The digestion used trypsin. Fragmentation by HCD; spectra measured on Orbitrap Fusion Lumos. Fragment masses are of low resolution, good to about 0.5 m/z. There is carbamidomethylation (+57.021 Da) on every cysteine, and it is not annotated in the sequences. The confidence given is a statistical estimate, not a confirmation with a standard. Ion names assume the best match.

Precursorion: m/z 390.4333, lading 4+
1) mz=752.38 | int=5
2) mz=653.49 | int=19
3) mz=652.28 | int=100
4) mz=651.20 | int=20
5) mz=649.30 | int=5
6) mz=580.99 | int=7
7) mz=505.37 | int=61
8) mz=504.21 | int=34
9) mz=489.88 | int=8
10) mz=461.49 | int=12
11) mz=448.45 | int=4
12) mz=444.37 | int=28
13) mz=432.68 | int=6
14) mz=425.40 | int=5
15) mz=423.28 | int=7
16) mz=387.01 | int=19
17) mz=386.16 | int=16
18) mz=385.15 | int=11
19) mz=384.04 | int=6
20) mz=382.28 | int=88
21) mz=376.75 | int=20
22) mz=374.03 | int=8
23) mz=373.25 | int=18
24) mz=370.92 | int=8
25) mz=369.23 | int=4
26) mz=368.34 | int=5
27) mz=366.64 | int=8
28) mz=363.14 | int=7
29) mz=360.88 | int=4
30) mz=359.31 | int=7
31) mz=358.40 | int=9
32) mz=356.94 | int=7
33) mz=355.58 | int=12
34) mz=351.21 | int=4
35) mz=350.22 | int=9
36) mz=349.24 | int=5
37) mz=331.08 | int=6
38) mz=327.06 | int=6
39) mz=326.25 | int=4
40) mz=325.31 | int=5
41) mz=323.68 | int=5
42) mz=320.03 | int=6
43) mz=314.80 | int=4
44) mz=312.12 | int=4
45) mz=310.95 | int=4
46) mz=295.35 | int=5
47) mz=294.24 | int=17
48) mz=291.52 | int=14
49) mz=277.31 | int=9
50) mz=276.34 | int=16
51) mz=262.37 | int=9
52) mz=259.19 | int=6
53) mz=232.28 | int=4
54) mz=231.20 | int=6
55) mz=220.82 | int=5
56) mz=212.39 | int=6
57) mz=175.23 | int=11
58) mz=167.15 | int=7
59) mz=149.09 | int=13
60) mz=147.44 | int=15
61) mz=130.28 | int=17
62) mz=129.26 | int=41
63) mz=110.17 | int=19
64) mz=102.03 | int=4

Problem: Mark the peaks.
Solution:
- imm. H, 110.17
- a1, 129.26
- y1, 175.23
- b4(2+) or b2-H2O, 276.34
- y5(2+), 291.52
- b2, 294.24
- b7(2+), 376.75
- precursor-H2O(4+), 386.16
- b3, 423.28
- b8(2+), 425.40
- y4, 444.37
- y9(2+), 461.49
- b9(2+), 489.88
- b7, 752.38

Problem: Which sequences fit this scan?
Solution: {"RHEQSGGPEHGPDR": "confident"}

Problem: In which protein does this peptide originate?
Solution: pre-mRNA 3' end processing protein WDR33 (Wdr33, Q8K4P0, Mus musculus), residues 968 to 981.

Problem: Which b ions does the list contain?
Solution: b2, b3, b7, b8 and b9.